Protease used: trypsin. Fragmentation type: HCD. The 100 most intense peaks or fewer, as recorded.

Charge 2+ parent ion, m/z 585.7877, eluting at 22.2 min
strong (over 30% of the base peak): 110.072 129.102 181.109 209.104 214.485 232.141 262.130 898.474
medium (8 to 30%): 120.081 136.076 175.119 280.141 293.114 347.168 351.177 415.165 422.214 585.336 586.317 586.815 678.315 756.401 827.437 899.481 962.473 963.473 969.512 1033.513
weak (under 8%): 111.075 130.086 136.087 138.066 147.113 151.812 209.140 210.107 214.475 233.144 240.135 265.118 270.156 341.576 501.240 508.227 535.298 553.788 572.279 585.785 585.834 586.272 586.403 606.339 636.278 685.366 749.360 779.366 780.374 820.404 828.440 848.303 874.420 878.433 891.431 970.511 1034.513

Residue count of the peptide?
The peptide is 12 residues long.

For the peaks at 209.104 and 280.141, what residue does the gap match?
Observed difference: 71.037. Matching residue: alanine (A). Residue mass: 71.037.

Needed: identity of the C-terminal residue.
R = arginine.

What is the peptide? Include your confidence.
HAAAALAAM(ox)N(deam)GR (99%)

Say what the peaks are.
[(175.119, "y(1)"), (232.141, "y(2)"), (347.168, "y(3)"), (636.278, "y(6)"), (749.360, "y(7)"), (820.404, "y(8)"), (891.431, "y(9)"), (962.473, "y(10)"), (1033.513, "y(11)"), (209.104, "b(2)"), (280.141, "b(3)"), (351.177, "b(4)"), (422.214, "b(5)"), (535.298, "b(6)"), (606.339, "b(7)"), (501.240, "y(5)-CH4SO"), (572.279, "y(6)-CH4SO"), (685.366, "y(7)-CH4SO"), (756.401, "y(8)-CH4SO"), (827.437, "y(9)-CH4SO"), (874.420, "y(9)-NH3"), (898.474, "y(10)-CH4SO"), (969.512, "y(11)-CH4SO"), (262.130, "b(3)-H2O"), (181.109, "a(2)"), (553.788, "precursor-CH4SO++"), (585.785, "precursor++"), (110.072, "imm. H"), (111.075, "imm. H 13C"), (210.107, "b(2) 13C"), (233.144, "y(2) 13C"), (828.440, "y(9)-CH4SO 13C"), (899.481, "y(10)-CH4SO 13C"), (963.473, "y(10) 13C"), (970.511, "y(11)-CH4SO 13C"), (1034.513, "y(11) 13C")]

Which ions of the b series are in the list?
b2, b3, b4, b5, b6 and b7.